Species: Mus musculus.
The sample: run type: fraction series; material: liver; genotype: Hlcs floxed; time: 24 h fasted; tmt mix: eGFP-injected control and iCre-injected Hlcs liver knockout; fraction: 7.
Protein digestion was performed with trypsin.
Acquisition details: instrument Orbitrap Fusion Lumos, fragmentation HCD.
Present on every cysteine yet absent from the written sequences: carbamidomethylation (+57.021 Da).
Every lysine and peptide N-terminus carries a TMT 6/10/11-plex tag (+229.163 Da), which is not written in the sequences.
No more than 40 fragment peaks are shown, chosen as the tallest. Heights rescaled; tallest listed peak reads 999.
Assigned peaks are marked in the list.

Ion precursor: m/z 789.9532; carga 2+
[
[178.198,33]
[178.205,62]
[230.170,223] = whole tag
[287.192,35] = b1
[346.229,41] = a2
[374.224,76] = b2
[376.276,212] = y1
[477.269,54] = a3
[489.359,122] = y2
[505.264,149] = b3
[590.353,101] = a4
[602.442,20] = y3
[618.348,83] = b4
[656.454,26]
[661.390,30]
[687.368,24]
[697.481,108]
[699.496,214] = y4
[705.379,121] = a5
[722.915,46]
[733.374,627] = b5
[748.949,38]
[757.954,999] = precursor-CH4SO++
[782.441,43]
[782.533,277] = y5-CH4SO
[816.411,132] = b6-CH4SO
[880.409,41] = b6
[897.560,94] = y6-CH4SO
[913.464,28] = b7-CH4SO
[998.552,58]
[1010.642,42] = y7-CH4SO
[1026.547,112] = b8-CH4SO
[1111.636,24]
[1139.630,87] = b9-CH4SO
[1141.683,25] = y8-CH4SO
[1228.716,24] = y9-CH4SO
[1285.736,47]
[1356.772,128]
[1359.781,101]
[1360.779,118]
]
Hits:
1. GSMIDM[+15.9949]PLLK (confidence 0.99)
Mods: oxidation on M6
Molecular formula: C64[13C]8H125N13[15N]2O19S2
Monoisotopic mass: 1577.8927 Da
Precursor mass error: -0.5 ppm
Share of listed intensity explained: 82%
Bond coverage: 9 of 9
Precursor neutral mass: 1577.892 Da